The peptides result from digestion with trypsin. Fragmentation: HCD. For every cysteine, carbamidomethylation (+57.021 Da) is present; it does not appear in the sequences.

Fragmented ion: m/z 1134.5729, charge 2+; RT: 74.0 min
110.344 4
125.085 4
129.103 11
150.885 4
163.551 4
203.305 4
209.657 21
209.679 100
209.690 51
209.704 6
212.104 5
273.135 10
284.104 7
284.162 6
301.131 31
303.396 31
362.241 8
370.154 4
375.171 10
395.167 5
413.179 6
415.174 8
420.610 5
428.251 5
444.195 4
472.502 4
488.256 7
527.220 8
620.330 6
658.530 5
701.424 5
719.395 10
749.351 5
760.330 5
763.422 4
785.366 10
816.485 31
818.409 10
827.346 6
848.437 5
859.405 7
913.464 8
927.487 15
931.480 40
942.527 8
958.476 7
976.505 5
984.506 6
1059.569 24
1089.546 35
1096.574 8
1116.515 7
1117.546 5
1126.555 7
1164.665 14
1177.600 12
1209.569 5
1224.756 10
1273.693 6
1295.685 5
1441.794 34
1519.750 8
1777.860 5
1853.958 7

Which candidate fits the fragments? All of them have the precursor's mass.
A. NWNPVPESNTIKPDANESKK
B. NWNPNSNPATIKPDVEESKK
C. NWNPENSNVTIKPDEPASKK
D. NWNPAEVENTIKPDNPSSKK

NWNPNSNPATIKPDVEESKK, choice B. Matching b and y ions: 7 for A, 15 for B, 6 for C and 6 for D.

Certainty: high, 99%
Marked peaks: y3 362.241, y5 620.330, y6 719.395, y8 931.480, y9 1059.569, y11 1273.693, y13 1441.794, y17 1853.958, y17++ 927.487, y18++ 984.506, b2 301.131, b3 415.174, b7 827.346, b11 1209.569, b16 1777.860, y1-H2O 129.103, y8-H2O 913.464, b2-NH3 284.104, a2 273.135, internal-NPNS 413.179